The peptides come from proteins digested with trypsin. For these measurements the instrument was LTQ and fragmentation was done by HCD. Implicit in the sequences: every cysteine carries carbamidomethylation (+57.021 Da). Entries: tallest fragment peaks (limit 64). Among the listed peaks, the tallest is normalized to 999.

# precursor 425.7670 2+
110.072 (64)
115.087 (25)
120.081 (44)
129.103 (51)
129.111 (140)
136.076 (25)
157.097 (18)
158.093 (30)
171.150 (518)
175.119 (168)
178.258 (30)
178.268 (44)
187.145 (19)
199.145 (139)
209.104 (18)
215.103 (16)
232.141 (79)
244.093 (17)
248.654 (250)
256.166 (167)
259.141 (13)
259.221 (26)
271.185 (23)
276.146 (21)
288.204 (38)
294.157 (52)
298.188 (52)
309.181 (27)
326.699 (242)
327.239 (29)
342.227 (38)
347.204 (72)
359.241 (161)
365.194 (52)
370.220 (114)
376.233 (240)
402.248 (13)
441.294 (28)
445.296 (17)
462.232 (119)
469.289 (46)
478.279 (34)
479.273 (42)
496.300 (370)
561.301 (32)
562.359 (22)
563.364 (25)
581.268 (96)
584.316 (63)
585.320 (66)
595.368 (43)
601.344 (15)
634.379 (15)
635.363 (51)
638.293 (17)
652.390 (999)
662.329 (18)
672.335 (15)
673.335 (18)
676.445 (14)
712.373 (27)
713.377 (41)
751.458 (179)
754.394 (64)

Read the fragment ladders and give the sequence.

Since the precursor at m/z 425.7670 has charge 2+, its neutral mass is 849.519 Da.

The y ladder begins at 19.018 (water plus a proton) and is read from the C-terminus:
y1 175.119: +156.101 = R
y2 288.204: +113.085 = L/I
y3 359.241: +71.037 = A
y4 496.300: +137.059 = H
y5 595.368: +99.068 = V
y6 652.390: +57.022 = G
y7 751.458: +99.068 = V
From the last y ion to the intact peptide (MH+): 99.07 = V

The b ions, taken from the N-terminus, build up from a proton (1.007):
b2 199.145: +198.138 = perhaps V + V
b3 256.166: +57.021 = G

The peptide that matches is VVGVHALR, with a calculated mass of 849.518 Da. Note that the steps do not separate L from I.

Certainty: 99%
Fragment matches: 110.072 is H immonium; 129.103 is VG-CO internal; 157.097 is VG internal; 158.093 is y1-NH3; 171.150 is a2; 175.119 is y1; 199.145 is b2; 209.104 is HA internal; 248.654 is y4(2+); 256.166 is b3; 288.204 is y2; 294.157 is GVH internal; 298.188 is y5(2+); 326.699 is y6(2+); 359.241 is y3; 365.194 is GVHA internal; 376.233 is y7(2+); 479.273 is y4-NH3; 496.300 is y4; 595.368 is y5; 635.363 is y6-NH3; 652.390 is y6; 751.458 is y7
Probably co-isolated: RGGVVDQVDATR, charge 3, m/z 424.89; its peaks: 347.204 is y3; 370.220 is b4; 462.232 is y4; 469.289 is b5; 561.301 is y5; 584.316 is b6; 712.373 is b7